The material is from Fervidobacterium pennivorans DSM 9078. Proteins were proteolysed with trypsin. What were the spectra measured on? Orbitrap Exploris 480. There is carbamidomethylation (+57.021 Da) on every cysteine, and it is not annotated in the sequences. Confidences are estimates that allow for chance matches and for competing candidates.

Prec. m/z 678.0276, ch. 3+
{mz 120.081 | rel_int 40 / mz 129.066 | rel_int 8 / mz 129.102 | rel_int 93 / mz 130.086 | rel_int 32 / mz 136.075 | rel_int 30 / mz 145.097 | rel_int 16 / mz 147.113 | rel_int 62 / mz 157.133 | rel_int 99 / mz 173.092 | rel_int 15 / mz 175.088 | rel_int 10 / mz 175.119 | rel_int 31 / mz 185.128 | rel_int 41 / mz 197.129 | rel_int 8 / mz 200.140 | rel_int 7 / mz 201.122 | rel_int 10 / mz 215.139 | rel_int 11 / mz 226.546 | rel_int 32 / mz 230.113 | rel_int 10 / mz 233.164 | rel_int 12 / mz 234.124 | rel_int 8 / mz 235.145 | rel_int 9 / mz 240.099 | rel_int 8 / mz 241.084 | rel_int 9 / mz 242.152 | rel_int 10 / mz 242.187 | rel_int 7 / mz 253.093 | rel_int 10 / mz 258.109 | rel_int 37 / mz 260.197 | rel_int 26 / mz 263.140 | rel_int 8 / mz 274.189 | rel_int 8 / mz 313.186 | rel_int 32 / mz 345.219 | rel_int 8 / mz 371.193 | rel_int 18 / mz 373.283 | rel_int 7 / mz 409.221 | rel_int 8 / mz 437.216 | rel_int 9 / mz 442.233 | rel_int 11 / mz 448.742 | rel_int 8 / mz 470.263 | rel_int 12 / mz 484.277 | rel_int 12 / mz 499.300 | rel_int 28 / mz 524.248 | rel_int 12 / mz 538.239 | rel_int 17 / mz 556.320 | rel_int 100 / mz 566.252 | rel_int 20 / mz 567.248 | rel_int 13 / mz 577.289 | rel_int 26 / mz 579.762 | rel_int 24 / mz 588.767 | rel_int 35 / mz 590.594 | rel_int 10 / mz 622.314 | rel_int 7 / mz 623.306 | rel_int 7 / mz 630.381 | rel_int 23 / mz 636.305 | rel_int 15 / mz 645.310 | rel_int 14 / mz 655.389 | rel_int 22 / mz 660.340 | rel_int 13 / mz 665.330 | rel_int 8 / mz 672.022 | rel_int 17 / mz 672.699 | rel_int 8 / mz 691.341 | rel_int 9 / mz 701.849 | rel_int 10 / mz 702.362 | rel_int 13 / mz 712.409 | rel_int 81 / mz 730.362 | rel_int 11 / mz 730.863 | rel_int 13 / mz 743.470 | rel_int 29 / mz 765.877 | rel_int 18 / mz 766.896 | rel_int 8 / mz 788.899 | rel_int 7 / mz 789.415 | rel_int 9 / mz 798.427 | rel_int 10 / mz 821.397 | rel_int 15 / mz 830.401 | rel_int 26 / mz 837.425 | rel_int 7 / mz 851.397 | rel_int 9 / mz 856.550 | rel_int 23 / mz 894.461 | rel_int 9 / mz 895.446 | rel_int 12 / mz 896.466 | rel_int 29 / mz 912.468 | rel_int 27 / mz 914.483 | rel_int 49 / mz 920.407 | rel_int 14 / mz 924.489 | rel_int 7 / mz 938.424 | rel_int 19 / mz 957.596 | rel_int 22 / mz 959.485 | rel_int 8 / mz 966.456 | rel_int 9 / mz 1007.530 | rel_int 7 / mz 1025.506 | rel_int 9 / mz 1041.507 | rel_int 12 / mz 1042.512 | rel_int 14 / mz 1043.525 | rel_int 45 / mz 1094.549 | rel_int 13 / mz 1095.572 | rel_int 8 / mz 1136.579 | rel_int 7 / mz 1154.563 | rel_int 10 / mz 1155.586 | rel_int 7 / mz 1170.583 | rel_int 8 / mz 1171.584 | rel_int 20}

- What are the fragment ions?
  129.102 is y1-H2O; 130.086 is y1-NH3; 147.113 is y1; 157.133 is a2; 185.128 is b2; 240.099 is internal GAE-H2O; 242.152 is internal IGA; 242.187 is y2-H2O; 258.109 is internal GAE; 260.197 is y2; 371.193 is internal IGAE; 373.283 is y3; 409.221 is a4; 437.216 is b4; 538.239 is b10 2+; 566.252 is b5; 579.762 is b11-H2O 2+; 588.767 is b11 2+; 630.381 is y6; 636.305 is b12-H2O 2+; 645.310 is b12 2+; 665.330 is b6; 672.022 is precursor-H2O 3+; 701.849 is b13 2+; 730.362 is b14 2+; 730.863 is b14 2+ 13C; 743.470 is y7; 765.877 is b15 2+; 789.415 is y15-H2O 2+; 798.427 is y15 2+; 821.397 is b16-H2O 2+; 830.401 is b16 2+; 851.397 is b8; 856.550 is y8; 920.407 is b9-H2O; 924.489 is y17 2+; 938.424 is b9; 957.596 is y9

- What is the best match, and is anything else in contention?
  ALDHEVEGSHTIIGAEILK (confidence 0.99)

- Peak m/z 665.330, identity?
  The peak at m/z 665.330 is the ion b6, which here means the first 6 residues (ALDHEV), charge 1+.

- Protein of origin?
  Ribonuclease Y (rny, H9UDW2), residues 370 to 388.